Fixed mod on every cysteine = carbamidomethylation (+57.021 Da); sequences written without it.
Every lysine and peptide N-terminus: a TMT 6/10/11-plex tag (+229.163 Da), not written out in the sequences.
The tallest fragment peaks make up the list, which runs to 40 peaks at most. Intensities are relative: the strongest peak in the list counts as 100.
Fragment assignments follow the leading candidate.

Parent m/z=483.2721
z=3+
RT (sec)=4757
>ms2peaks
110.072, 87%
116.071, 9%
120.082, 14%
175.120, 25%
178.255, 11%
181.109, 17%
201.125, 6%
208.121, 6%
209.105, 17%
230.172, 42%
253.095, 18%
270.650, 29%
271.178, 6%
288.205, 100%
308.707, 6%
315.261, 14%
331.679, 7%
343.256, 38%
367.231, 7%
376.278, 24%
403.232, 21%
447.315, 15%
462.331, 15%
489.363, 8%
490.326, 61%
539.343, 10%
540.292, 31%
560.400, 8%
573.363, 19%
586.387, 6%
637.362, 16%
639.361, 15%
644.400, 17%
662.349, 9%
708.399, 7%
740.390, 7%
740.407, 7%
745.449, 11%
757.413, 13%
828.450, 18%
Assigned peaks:
y1 +R 175.120
y2 +I 288.205
y3 +D 403.232
y4 +H 540.292
y4^2+ 270.650
y5 +V 639.361
y6 +T 740.407
b1 +L 343.256
b2 +F 490.326
b3 +M[Oxidation] 637.362
b4 +A 708.399
y2-NH3 271.178
b3-CH4SO 573.363
b4-CH4SO 644.400
b5-CH4SO 745.449
a1 315.261
a2 462.331
int. TV 201.125
int. HD 253.095
immonium H 110.072
immonium F 120.082
cleaved tag 230.172
Proposed peptide: LFM[Oxidation]ATVHDIR (very high, 99%)
PTMs: oxidation on M3 | Formula: C62[13C]4H107N16[15N]O17S | Monoisotopic mass: 1446.7856 Da | Matched intensity: 75% | Cleavages seen: 9 of 9 | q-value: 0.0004 | Source protein: ABC-2 type transporter (Dhaf_2002, B8FRC4) | Location: 3-12 | Taxon: Desulfitobacterium hafniense | Neutral mass: 1446.794 Da | Residues whose order the peaks leave open: none

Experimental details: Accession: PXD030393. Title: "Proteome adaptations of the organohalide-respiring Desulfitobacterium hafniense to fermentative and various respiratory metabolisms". The specimen is from Desulfitobacterium hafniense DCB-2. Sample conditions: strain: DCB-2; material: cells; extract: OFF-Gel peptide fraction; fraction: 09. The digestion used trypsin. Instrument = Orbitrap Fusion Lumos; fragmentation = HCD.